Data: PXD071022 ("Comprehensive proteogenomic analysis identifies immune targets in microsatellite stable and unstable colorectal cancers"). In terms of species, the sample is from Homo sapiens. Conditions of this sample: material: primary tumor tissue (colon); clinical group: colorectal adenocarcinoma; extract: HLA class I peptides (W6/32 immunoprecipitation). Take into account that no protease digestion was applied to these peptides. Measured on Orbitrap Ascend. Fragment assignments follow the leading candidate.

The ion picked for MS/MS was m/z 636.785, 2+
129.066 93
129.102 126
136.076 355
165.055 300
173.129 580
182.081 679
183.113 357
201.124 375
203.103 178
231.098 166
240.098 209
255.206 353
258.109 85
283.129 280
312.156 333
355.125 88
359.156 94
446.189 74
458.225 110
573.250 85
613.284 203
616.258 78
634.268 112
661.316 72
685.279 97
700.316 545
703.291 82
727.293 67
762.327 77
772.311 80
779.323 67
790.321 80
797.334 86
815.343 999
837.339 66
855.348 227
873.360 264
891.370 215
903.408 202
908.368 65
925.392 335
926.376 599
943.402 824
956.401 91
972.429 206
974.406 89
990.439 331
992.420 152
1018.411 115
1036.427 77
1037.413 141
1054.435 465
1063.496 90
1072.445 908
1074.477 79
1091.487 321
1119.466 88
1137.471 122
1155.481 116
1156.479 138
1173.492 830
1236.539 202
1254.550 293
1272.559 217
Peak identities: y1 +Y 182.081, y2 +T 283.129, y5 +KDS 613.284, y6 +S 700.316, y7 +D 815.343, y8 +Q 943.402, y9 +E 1072.445, y10 +T 1173.492, b2 +VT 201.124, b4 +EQ 458.225, b5 +D 573.250, b8 +SKD 903.408, b9 +S 990.439, b10 +T 1091.487, y7-H2O 797.334, y8-H2O 925.392, y8-NH3 926.376, y9-H2O 1054.435, y10-H2O 1155.481, b2-H2O 183.113, b3-H2O 312.156, b9-H2O 972.429, a2 173.129, a10 1063.496, p 1272.559, int TE-CO 203.103, int TE 231.098, int EQ-H2O 240.098, int EQ 258.109, int TEQ 359.156, int DSKD 446.189, Y immonium 136.076, y10-H2O M+1 1156.479
Peptide call: VTEQDSKDSTY
Chance of being right: 99%
Calculated monoisotopic mass: 1271.5517 Da
Matched intensity: 74%
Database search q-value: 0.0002
Neutral mass: 1271.555 Da
Stretches of unproven order: K7-D8